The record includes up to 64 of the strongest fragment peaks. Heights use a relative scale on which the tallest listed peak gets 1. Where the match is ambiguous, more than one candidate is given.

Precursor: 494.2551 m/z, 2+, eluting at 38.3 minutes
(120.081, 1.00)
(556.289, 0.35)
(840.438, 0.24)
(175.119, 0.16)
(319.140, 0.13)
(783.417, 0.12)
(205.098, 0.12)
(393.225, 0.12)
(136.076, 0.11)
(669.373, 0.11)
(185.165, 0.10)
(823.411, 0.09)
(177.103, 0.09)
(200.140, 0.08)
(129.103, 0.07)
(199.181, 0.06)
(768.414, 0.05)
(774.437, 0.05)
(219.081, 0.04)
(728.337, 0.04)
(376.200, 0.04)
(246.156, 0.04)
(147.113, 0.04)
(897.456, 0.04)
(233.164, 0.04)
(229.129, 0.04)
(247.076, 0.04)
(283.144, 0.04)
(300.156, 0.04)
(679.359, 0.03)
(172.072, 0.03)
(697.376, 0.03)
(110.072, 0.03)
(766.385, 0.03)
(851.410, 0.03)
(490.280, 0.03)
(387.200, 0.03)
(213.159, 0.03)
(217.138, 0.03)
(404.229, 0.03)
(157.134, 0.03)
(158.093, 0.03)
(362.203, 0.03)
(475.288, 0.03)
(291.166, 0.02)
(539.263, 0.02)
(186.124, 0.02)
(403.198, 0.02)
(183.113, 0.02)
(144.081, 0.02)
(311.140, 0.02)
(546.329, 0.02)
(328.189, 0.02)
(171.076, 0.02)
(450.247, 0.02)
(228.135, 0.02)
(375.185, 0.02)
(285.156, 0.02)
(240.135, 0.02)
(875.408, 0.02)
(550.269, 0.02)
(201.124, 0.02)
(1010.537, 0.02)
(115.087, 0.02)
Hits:
- FGNIYFAR (confident, 99%)
Monoisotopic mass: 986.4974 Da
Bonds covered: 7 of 7
Stretches of unproven order: none
Assigned peaks: 120.081 immonium F, 556.289 y4, 840.438 y7, 175.119 y1, 319.140 b3, 783.417 y6, 205.098 b2, 393.225 y3, 136.076 immonium Y, 669.373 y5, 823.411 y7-NH3, 177.103 a2, 200.140 NI-CO internal, 376.200 y3-NH3, 246.156 y2, 229.129 y2-NH3, 283.144 YF-CO internal, 172.072 GN internal, 766.385 y6-NH3, 158.093 y1-NH3, 539.263 y4-NH3, 311.140 YF internal, 228.135 NI internal, 285.156 GNI internal

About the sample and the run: Biological source: Triticum aestivum. The sample: material: protoplasts; genotype: transient expression of TaSGT1-GFP; treatment: bait TaSGT1-GFP; time: 16 h after transfection; extract: immunoprecipitation eluate. enzyme=trypsin. The technique used to fragment the peptides was HCD.